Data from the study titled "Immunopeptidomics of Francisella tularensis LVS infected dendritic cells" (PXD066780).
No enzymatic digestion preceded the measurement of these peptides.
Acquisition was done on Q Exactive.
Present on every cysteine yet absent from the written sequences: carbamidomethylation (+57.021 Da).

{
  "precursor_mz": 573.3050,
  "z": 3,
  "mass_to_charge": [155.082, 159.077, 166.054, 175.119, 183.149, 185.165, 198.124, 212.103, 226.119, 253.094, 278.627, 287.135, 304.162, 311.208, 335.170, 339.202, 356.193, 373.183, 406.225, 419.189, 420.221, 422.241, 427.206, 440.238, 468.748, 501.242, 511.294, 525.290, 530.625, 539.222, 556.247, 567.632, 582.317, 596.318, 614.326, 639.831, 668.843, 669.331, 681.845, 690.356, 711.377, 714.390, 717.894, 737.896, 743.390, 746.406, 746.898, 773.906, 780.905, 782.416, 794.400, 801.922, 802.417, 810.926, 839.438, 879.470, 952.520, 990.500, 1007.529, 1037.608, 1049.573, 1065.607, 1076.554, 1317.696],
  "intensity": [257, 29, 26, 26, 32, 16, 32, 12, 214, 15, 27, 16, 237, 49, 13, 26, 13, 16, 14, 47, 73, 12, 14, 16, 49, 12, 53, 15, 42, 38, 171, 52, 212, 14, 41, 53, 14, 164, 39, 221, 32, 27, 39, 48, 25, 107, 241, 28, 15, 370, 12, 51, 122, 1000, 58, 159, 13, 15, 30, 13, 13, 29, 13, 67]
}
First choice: PGALTDRQPLLHDRE
P(correct): 99%
PTMs: none
Formula: C73H120N24O24
Monoisotopic mass: 1716.8907 Da
Precursor mass error: +1.4 ppm
Matched intensity: 86%
Backbone bonds with an ion: 13 of 14
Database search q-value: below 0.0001
Species: Mus musculus
Neutral mass: 1716.893 Da
Peak labels: 155.08 is b2, 198.12 is a3, 226.12 is b3, 253.09 is internal-HD, 278.63 is y4^2, 287.14 is y2-17, 304.16 is y2, 311.21 is a4, 335.17 is y5^2, 339.20 is b4, 356.19 is b7^2, 373.18 is internal-TDR, 419.19 is y3, 420.22 is b8^2, 422.24 is b5-18, 440.24 is y7^2, 468.75 is b9^2, 501.24 is internal-TDRQ, 525.29 is b10^2, 539.22 is y4-17, 556.25 is y4, 567.63 is precursor-17^3, 582.32 is y9^2, 639.83 is y10^2, 669.33 is y5, 681.85 is y11-17^2, 690.36 is y11^2, 711.38 is b7, 737.90 is y12-18^2, 746.90 is y12^2, 773.91 is y13-17^2, 782.42 is y6, 801.92 is y14-18^2, 802.42 is y14-17^2, 810.93 is y14^2, 839.44 is b8, 879.47 is y7, 990.50 is y8-17, 1007.53 is y8, 1049.57 is b10